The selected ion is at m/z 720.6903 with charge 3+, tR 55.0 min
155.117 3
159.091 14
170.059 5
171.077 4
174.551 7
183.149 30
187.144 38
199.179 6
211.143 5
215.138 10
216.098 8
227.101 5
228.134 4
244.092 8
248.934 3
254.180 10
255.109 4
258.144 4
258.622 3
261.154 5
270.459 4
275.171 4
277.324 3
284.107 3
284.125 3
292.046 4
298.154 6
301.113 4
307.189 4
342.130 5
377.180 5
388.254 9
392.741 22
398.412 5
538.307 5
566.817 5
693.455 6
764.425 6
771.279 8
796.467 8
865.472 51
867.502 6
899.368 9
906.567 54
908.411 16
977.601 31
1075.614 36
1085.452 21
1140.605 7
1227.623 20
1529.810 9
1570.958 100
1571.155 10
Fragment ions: 865.472 -> y7, 1075.614 -> y9, 1085.452 -> b10, 159.091 -> W immonium, 388.254 -> y3, 244.092 -> internal GGE, 764.425 -> y6, 298.154 -> b2-NH3, 538.307 -> y9 2+, 377.180 -> internal NYV, 342.130 -> internal PED, 258.144 -> y2-NH3, 275.171 -> y2, 284.125 -> internal GEP
Best match: WKAPEDDGGEPITNYVLQK
Chance of being right: 0.90
PTMs: none | Formula: C97H146N24O32 | Calculated mass: 2159.0535 Da | Precursor mass error: -2.0 ppm

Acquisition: Taxon: Schistosoma mansoni. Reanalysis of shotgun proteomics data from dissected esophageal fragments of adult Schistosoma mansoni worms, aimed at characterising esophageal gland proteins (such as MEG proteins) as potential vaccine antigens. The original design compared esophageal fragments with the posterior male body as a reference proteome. The sample: material: esophageal fragment of adult worm; time: adult, 45 days after mouse infection. Proteins were subjected to digestion with trypsin. Data were collected on Q Exactive HF.